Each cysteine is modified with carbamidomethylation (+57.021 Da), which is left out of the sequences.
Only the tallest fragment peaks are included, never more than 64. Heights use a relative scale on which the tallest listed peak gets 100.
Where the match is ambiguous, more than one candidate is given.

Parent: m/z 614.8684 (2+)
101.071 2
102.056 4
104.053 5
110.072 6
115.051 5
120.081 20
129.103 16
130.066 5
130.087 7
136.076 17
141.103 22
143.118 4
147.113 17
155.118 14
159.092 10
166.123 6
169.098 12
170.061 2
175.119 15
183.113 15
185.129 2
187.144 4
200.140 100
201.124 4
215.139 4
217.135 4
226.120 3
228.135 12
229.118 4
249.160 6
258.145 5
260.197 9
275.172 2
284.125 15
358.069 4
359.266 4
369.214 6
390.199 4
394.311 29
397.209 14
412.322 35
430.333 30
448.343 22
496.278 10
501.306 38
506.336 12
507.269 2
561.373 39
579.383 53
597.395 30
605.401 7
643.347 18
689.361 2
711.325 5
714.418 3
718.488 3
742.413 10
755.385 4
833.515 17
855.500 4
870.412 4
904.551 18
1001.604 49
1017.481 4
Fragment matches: 147.113 y1; 260.197 y2; 359.266 y3; 506.336 y4; 605.401 y5; 718.488 y6; 833.515 y7; 904.551 y8; 1001.604 y9; 501.306 y9^2; 228.135 b2; 129.103 y1-18; 130.087 y1-17; 200.140 a2; 284.125 int. PAD; 397.209 int. IPAD; 496.278 int. PADIV; 643.347 int. PADIVF; 120.081 F immonium
Candidate: NIPADIVFVLK
P(correct): 0.99
Chemical formula: C59H97N13O15
Theoretical neutral mass: 1227.7227 Da
Backbone bonds with an ion: 9 of 10
Observed mass: 1227.722 Da
Order taken from the database: N1-I2

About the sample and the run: The sample was taken from Homo sapiens. Recorded for this sample: material: kidney tissue; method: LC-MS/MS, Q Exactive HF. Fragmentation technique: HCD.